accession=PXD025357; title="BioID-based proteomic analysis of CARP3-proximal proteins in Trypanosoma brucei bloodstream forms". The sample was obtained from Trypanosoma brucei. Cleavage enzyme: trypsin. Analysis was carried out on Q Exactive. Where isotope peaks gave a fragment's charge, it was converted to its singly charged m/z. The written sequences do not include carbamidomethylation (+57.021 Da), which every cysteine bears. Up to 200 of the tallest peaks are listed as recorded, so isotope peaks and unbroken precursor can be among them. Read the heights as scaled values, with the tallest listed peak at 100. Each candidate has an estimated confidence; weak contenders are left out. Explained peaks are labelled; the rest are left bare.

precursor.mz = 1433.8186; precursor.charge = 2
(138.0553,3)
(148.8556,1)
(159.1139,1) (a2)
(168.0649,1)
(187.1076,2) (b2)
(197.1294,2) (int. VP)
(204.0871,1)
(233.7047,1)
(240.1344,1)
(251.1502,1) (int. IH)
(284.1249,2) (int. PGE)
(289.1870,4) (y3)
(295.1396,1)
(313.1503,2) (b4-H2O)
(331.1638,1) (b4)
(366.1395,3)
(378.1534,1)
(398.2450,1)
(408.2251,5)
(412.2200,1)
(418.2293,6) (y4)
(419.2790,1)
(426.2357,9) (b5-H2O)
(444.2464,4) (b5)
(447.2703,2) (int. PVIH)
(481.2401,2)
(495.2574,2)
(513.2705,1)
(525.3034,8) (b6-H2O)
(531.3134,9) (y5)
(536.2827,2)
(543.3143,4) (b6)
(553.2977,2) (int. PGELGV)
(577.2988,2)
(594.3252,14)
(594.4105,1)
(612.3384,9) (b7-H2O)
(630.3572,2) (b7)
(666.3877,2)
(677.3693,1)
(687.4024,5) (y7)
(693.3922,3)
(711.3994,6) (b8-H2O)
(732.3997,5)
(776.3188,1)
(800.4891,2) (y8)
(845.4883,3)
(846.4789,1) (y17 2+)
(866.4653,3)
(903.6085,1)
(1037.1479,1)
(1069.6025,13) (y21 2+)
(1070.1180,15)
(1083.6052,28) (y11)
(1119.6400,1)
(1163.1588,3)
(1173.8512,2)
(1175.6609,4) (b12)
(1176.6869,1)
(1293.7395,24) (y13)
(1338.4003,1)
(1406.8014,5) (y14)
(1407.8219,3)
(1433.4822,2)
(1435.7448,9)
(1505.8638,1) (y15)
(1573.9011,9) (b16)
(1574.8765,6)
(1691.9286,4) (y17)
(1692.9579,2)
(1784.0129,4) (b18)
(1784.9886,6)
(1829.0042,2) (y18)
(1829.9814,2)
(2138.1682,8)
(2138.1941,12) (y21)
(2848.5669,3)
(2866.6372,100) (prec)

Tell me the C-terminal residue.
Lysine [K].

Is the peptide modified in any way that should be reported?
No reportable modification.

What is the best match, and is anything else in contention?
SVGSLVSVPVIHGEVLPLPGELGVIEAAK - 0.99

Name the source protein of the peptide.
Amidinotransferase (Tb04.2L9.440, Q581V1), residues 338 to 366.

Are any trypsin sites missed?
Missed cleavages: none.

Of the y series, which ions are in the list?
y3, y4, y5, y7, y8, y11, y13, y14, y15, y17, y18 and y21.

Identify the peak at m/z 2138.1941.
m/z 2138.1941 represents y21, namely the last 21 residues (PVIHGEVLPLPGELGVIEAAK), charge 1+.